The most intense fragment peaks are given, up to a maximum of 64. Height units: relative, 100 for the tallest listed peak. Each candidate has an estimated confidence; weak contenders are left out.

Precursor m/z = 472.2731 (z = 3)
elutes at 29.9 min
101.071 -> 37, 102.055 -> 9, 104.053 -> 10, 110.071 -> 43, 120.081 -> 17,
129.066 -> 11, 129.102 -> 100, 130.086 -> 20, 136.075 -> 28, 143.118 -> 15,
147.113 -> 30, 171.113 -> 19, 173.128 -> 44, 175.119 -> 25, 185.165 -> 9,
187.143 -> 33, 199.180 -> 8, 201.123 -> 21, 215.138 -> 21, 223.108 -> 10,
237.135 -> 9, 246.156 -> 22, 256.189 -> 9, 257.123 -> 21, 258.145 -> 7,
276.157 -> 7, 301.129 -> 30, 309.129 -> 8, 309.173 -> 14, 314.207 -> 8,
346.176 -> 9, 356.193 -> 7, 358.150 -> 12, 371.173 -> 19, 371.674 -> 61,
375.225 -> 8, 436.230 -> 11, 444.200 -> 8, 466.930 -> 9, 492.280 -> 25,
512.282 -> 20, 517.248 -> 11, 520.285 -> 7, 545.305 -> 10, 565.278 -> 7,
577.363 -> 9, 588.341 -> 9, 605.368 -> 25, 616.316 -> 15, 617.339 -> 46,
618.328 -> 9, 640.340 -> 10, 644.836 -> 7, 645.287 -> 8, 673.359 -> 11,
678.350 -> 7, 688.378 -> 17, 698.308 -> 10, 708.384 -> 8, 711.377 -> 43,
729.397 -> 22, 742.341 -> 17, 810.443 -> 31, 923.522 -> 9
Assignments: {"101.071": "Q immonium", "102.055": "E immonium", "110.071": "H immonium", "129.102": "y1-H2O", "130.086": "y1-NH3", "136.075": "Y immonium", "147.113": "y1", "258.145": "y2-H2O", "276.157": "y2", "314.207": "internal SLI", "356.193": "y6++", "375.225": "y3", "436.230": "internal VAQH", "492.280": "b4", "512.282": "y4", "588.341": "b5-NH3", "605.368": "b5", "640.340": "y5", "711.377": "y6", "810.443": "y7", "923.522": "y8"}
Candidates:
#1 KYSLIVAQHVEK | confident, 99%
Modifications: none; Monoisotopic mass: 1413.7980 Da; Error: -0.4 ppm; Matched intensity: 41%; Backbone bonds with an ion: 8 of 11; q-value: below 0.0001; Protein match: Golgin subfamily A member 4 (GOLGA4, Q13439); Taxon: Homo sapiens; Precursor neutral mass: 1413.797 Da

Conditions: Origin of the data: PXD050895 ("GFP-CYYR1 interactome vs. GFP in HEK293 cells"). The sample was sourced from Homo sapiens. Conditions of this sample: strain: HEK293; material: cell lysate; extract: GFP-Trap affinity pull-down. Digestion was done with trypsin. The peptide ions were fragmented by HCD; the mass spectrometer was Q Exactive HF-X.